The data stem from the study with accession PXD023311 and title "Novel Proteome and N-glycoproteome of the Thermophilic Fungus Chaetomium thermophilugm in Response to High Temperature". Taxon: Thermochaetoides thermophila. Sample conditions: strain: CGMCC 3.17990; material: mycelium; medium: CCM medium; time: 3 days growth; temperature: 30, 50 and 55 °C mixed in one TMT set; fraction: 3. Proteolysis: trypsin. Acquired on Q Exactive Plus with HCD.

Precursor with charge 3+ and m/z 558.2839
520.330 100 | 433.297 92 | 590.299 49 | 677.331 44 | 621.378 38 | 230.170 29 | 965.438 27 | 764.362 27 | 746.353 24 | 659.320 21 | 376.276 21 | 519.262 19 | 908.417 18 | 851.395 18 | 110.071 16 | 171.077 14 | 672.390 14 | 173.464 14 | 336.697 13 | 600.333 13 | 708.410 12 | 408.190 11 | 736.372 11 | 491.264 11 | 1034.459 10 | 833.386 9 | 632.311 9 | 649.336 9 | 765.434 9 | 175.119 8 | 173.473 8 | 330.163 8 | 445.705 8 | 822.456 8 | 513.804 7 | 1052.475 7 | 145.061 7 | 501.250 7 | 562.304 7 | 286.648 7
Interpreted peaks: 376.28 -> y1; 433.30 -> y2; 520.33 -> y3; 621.38 -> y4; 708.41 -> y5; 765.43 -> y6; 822.46 -> y7; 519.26 -> b3; 590.30 -> b4; 677.33 -> b5; 764.36 -> b6; 851.40 -> b7; 908.42 -> b8; 965.44 -> b9; 1052.48 -> b10; 501.25 -> b3-H2O; 659.32 -> b5-H2O; 746.35 -> b6-H2O; 833.39 -> b7-H2O; 1034.46 -> b10-H2O; 491.26 -> a3; 562.30 -> a4; 649.34 -> a5; 736.37 -> a6; 145.06 -> int. SG; 230.17 -> tag ion
Likeliest peptide: (+229.16)-DSSASSSGGSTSGK(+229.16)
Probability: 99%
Could also be: nothing close
Mods: a TMT 6/10/11-plex tag on the N-terminus and a TMT 6/10/11-plex tag on K14
Elemental formula: C60[13C]8H115N17[15N]2O29
Precursor error: -1.1 ppm
Share of listed intensity explained: 81%
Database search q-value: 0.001
From protein: Chromatin modification-related protein (CTHT_0006750, G0RYH9)
Location: 1166-1179
Observed mass: 1671.830 Da